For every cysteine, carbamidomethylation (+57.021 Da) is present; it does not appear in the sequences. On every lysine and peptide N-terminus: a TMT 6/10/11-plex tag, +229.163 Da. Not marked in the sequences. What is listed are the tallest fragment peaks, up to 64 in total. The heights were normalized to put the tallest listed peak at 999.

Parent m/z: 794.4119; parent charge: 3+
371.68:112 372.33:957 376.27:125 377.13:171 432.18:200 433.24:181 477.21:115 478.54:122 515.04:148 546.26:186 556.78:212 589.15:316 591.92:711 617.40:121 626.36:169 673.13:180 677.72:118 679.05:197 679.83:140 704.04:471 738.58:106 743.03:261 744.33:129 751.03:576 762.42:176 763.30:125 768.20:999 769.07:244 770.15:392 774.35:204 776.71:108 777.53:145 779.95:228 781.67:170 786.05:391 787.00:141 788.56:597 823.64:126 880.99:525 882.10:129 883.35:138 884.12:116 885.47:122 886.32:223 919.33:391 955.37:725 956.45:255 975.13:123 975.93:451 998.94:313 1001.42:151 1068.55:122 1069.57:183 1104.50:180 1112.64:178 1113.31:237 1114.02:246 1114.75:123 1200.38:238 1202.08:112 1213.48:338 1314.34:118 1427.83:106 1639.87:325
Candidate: SDSCSDFTAILPDKPNR
ID confidence: 0.98
Modifications: only the fixed ones | Molecular formula: C96[13C]8H167N25[15N]2O34S | Monoisotopic mass: 2380.2099 Da | Precursor mass error: +1.7 ppm | Intensity explained: 36% | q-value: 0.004 | Residues the ladder does not order: S1-D2, S3-C4, S5-D6, T8-A9, P15-R17
Ions assigned: 372.33 [y4^2] | 955.37 [y6] | 788.56 [precursor-H2O^3] | 751.03 [y11^2] | 880.99 [b6] | 975.93 [y15^2] | 998.94 [b14^2] | 743.03 [y4] | 956.45 [y6 13C] | 1200.38 [b9] | 432.18 [b2] | 679.05 [b4] | 762.42 [b12^2] | 882.10 [b6 13C] | 1068.55 [y7] | 677.72 [y10^2]

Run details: Sample: Mus musculus. The peptides come from proteins digested with trypsin. Precursor fragmentation: CID. Fragment m/z values are accurate only to about 0.5.